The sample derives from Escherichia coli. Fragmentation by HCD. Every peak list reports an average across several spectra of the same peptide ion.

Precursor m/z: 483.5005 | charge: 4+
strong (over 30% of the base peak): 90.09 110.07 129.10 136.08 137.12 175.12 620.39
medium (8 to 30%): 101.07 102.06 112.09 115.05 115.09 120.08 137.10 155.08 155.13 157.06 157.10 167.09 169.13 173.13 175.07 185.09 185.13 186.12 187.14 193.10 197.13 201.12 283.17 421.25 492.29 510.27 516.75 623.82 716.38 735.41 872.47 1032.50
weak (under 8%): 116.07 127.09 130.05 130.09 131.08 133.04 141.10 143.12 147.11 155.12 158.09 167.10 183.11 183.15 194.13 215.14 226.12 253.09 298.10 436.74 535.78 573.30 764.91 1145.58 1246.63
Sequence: LSDSPGKTIC[Carbamidomethyl]HDKAFVR
P(correct): 99%
Other possibilities: none
PTMs: carbamidomethylation on C10
Explained intensity: 41%
Bonds covered: 12 of 16
Species: Escherichia coli
Residues the ladder does not order: L1-S2, D3-S4, G6-K7, F15-V16
Interpreted peaks: 110.07: imm H | 112.09: imm R-NH3 | 120.08: imm F | 133.04: imm C(cam) | 158.09: y1-NH3 | 173.13: a2 | 175.12: y1 | 183.11: b2-H2O | 201.12: b2 | 283.17: int. PGK | 421.25: y3 | 436.74: y7++ | 492.29: y4 | 510.27: y13+++ | 516.75: y8++ | 573.30: y9++ | 620.39: y5 | 623.82: y10++ | 716.38: y12++ | 735.41: y6 | 764.91: y13++ | 872.47: y7 | 1032.50: y8 | 1145.58: y9 | 1246.63: y10